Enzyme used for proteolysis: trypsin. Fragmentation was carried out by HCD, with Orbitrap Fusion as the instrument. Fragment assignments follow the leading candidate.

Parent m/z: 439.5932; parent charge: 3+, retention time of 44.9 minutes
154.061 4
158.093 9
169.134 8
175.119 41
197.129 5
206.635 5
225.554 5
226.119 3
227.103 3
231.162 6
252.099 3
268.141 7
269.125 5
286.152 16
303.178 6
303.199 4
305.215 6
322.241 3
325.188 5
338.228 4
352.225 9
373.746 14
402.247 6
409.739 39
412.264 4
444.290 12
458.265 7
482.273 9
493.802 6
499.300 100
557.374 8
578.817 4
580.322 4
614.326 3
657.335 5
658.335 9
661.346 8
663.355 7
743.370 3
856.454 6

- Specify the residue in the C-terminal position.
  Arginine (R)

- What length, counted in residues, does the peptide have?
  Its length is 8 residues.

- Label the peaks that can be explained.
  499.300 y(4)+ | 175.119 y(1)+ | 409.739 b(4)++ | 286.152 y(2)-NH3+ | 482.273 y(4)-NH3+ | 158.093 y(1)-NH3+ | 352.225 b(3)++ | 557.374 b(2)-NH3+ | 169.134 int. PV-CO | 458.265 b(5)++ | 231.162 b(1)++ | 305.215 tag ion | 303.178 y(2)+ | 402.247 y(3)+ | 856.454 y(7)+ | 325.188 int. PVQ | 197.129 int. PV | 743.370 y(6)+ | 614.326 y(5)+

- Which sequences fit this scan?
  [TMTpro]-RLEDPVQR [confident, 99%]

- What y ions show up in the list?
  y1, y2, y3, y4, y5, y6 and y7.

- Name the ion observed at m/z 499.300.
  The peak at m/z 499.300 is assigned to y(4)+, which represents the last 4 residues (PVQR), charge 1+.

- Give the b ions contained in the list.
  b1, b3, b4 and b5.

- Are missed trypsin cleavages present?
  1, namely after R1.